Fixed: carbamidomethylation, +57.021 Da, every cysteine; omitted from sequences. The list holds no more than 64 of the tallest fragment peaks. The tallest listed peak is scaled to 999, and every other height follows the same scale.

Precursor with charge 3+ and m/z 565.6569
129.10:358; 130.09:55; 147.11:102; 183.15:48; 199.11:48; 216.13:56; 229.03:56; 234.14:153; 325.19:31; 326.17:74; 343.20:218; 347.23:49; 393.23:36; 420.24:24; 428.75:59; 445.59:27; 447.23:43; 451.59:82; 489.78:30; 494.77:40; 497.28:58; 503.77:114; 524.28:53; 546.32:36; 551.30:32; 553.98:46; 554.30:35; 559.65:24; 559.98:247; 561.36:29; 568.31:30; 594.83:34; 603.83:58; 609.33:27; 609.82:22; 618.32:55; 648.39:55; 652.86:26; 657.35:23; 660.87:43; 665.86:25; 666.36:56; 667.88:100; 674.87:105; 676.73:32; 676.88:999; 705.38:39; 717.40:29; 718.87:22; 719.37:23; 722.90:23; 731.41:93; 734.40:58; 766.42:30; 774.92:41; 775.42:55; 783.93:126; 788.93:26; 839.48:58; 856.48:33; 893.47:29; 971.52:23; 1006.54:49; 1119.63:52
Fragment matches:
129.10,y1-H2O
130.09,y1-NH3
147.11,y1
216.13,y2-H2O
234.14,y2
325.19,b3-H2O
326.17,b3-NH3
343.20,b3
347.23,y3
393.23,y7(2+)
420.24,b7(2+)
428.75,y8(2+)
451.59,y12(3+)
497.28,int(DPRK)
524.28,b9(2+)
559.65,precursor-H2O(3+)
559.98,precursor-NH3(3+)
561.36,y5
609.33,b11-H2O(2+)
609.82,b11-NH3(2+)
618.32,b11(2+)
648.39,y6
665.86,b12-H2O(2+)
666.36,b12-NH3(2+)
667.88,y12-H2O(2+)
674.87,b12(2+)
676.88,y12(2+)
705.38,int(PRKDAH)
722.90,b13-NH3(2+)
731.41,b13(2+)
734.40,y13(2+)
766.42,b14-NH3(2+)
774.92,b14(2+)
775.42,y14-NH3(2+)
783.93,y14(2+)
839.48,b7
856.48,y8
893.47,b8-NH3
971.52,y9
Possible identities:
1. KVDPRKDAHSTLLSK (firm)
Mods: none
Elemental formula: C73H127N23O23
Calculated monoisotopic mass: 1693.9475 Da
Share of listed intensity explained: 79%
Cleavages seen: 12 of 14
Neutral mass: 1693.949 Da

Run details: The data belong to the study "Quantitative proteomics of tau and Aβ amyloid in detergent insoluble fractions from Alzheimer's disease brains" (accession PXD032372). The sample was obtained from Homo sapiens. The proteins underwent Lys-N digestion. Note that the data were acquired on Orbitrap Eclipse with HCD fragmentation.